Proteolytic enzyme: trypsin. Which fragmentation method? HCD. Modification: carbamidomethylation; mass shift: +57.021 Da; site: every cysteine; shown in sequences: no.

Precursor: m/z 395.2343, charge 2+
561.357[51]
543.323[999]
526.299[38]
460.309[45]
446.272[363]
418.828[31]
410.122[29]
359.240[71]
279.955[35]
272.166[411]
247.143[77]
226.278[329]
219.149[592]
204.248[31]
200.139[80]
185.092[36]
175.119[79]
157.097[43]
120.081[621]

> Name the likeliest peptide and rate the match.
#1 FVPSALR (firm)

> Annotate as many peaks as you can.
y1: 175.12
y3: 359.24
y4: 446.27
y5: 543.32
y5^2+: 272.17
b2: 247.14
y5-NH3: 526.30
a2: 219.15
int PS-CO: 157.10
int PS: 185.09
immonium F: 120.08

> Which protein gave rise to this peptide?
Eukaryotic translation initiation factor 3 subunit A (CHLRE_13g564250v5, A0A2K3CZ51, Chlamydomonas reinhardtii), residues 997 to 1003.

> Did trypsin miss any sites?
The peptide contains none.

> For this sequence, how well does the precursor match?
The theoretical m/z is 395.2345, which gives an error of -0.5 ppm.

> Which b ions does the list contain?
b2.